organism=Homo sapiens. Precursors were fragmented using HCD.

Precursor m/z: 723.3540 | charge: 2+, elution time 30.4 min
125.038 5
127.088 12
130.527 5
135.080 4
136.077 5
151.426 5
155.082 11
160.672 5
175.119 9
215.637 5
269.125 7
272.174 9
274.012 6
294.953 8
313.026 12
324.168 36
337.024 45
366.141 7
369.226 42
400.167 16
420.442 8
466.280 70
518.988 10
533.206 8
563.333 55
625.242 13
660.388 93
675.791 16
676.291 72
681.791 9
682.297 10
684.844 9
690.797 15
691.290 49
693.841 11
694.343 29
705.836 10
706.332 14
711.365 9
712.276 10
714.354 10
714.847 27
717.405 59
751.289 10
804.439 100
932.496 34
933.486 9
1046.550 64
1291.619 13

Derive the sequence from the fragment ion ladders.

For the precursor at m/z 723.3540 in charge state 2+, the neutral mass is 1444.693 Da.

y ladder from the C-terminus, baseline water + proton = 19.018:
y1 175.119: +156.101 = R
y2 272.174: +97.055 = P
y3 369.226: +97.052 = P
y4 466.280: +97.054 = P
y5 563.333: +97.053 = P
y6 660.388: +97.055 = P
y7 717.405: +57.017 = G
y8 804.439: +87.034 = S
y9 932.496: +128.057 = Q
y10 1046.550: +114.054 = N
y ion 1291.619: +245.069 = possibly M + N (order not shown)
MH+ exceeds the last y ion by 154.08, corresponding to possibly G + P (order not shown)

Here is the b series, read from the N-terminus and starting from a proton (1.007):
b2 155.082: +154.075 = possibly G + P (order not shown)
b ion 269.125: +114.043 = tentatively N, or G + G
b ion 400.167: +131.042 = M

That gives <154.075><114.043>MNQSGPPPPPR; these steps do not settle the rest.

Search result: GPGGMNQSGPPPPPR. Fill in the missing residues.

Gap 154.075 -> GP (154.074)
Gap 114.043 -> GG (114.043)
Its calculated mass is 1444.688 Da, and the precursor gives 1444.693.

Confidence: 0.99
Peak annotations: 127.088 [a2] | 155.082 [b2] | 175.119 [y1] | 269.125 [b4] | 272.174 [y2] | 369.226 [y3] | 400.167 [b5] | 466.280 [y4] | 563.333 [y5] | 625.242 [b7-NH3] | 660.388 [y6] | 712.276 [b8-NH3] | 714.354 [p-H2O++] | 714.847 [p-NH3++] | 717.405 [y7] | 804.439 [y8] | 932.496 [y9] | 1046.550 [y10] | 1291.619 [y13]